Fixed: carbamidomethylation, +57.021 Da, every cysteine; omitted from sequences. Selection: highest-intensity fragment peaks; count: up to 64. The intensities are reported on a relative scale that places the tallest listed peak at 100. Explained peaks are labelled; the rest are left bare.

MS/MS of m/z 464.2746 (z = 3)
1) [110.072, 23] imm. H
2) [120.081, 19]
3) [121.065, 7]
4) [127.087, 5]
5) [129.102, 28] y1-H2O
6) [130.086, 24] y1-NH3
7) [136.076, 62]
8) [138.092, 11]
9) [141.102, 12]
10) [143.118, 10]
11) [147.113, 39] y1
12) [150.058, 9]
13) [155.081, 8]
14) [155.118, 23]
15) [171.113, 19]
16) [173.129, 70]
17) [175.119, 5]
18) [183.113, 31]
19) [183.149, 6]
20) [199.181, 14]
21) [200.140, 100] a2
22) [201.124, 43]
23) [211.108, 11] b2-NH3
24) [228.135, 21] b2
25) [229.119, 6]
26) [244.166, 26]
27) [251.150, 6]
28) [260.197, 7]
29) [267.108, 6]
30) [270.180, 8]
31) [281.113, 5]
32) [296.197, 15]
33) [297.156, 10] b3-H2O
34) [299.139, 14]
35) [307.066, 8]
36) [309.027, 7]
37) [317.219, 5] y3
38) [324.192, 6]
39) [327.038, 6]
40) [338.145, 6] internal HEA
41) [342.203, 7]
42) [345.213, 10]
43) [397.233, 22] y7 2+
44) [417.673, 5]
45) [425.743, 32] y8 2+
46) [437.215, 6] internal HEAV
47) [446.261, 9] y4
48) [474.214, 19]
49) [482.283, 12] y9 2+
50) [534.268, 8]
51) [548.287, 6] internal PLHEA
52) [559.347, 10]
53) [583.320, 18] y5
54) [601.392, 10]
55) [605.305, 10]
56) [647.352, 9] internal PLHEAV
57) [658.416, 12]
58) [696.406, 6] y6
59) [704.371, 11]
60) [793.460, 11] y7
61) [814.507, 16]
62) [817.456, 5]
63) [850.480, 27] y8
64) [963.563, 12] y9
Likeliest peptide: NLSLLGPLHEAVK [firm]
Error: +2.9 ppm
Protein's organism: Caenorhabditis elegans
Observed mass: 1389.802 Da

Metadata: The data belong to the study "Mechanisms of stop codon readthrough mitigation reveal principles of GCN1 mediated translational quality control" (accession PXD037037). Species in the dataset: Caenorhabditis elegans and Homo sapiens. The peptides come from proteins digested with trypsin. Fragmentation by HCD; spectra measured on Q Exactive HF.